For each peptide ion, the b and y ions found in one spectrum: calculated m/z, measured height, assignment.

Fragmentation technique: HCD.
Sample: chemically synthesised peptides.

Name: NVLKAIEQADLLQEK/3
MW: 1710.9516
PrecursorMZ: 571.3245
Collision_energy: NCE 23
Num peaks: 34
147.113 1 y1
214.119 25 b2
276.155 3 y2
315.695 1 y5(2+)
327.203 3 b3
373.208 1 y6(2+)
384.734 4 b7(2+)
404.214 6 y3
408.727 2 y7(2+)
448.764 11 b8(2+)
455.298 1 b4
472.756 5 y8(2+)
484.282 4 b9(2+)
517.298 14 y4
526.335 1 b5
537.277 2 y9(2+)
541.796 6 b10(2+)
598.338 3 b11(2+)
629.338 1 y11(2+)
630.382 11 y5
639.419 4 b6
693.385 8 y12(2+)
745.409 24 y6
749.927 100 y13(2+)
768.461 8 b7
799.462 4 y14(2+)
816.446 19 y7
896.520 3 b8
944.505 5 y8
967.557 1 b9
1073.547 1 y9
1082.584 4 b10
1195.668 1 b11
1257.668 1 y11

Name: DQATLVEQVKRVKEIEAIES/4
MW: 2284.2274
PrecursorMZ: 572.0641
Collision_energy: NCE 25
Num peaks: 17
106.050 67 y1
235.092 19 y2
244.093 100 b2
315.130 20 b3
416.178 8 b4
510.295 3 y13(3+)
542.305 3 b14(3+)
628.330 4 b6
646.693 24 b17(3+)
657.709 6 y17(3+)
681.388 21 y18(3+)
684.386 28 b12(2+)
684.388 28 b18(3+)
727.402 23 b19(3+)
748.433 7 b13(2+)
969.536 44 b17(2+)
1026.078 10 b18(2+)

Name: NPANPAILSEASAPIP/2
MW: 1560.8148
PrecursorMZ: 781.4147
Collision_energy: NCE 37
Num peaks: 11
116.071 100 y1
212.103 48 b2
229.155 11 y2
283.140 69 b3
326.207 14 y3
397.183 49 b4
565.273 50 b6
678.357 93 b7
791.441 51 b8
878.473 19 b9
1007.516 11 b10

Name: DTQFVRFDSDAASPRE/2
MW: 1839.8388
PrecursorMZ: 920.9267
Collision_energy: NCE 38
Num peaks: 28
148.060 2 y1
217.082 13 b2
304.162 2 y2
345.140 35 b3
401.214 26 y3
488.246 11 y4
492.209 22 b4
559.283 7 y5
591.277 5 b5
606.270 2 b10(2+)
625.792 2 y11(2+)
630.321 100 y6
675.326 1 y12(2+)
745.348 5 y7
747.378 9 b6
748.860 3 y13(2+)
832.380 40 y8
847.400 6 b15(2+)
863.413 29 y15(2+)
894.447 8 b7
947.406 14 y9
1009.474 25 b8
1094.475 21 y10
1096.506 15 b9
1211.533 43 b10
1282.570 8 b11
1353.607 7 b12
1440.639 7 b13

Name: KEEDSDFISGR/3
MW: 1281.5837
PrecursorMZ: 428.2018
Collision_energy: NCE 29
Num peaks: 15
160.090 1 y3(2+)
175.119 12 y1
216.632 3 y4(2+)
232.140 8 y2
258.145 3 b2
290.166 1 y5(2+)
319.172 100 y3
387.187 3 b3
432.257 42 y4
502.214 7 b4
579.325 10 y5
589.246 4 b5
694.352 1 y6
704.273 41 b6
851.342 21 b7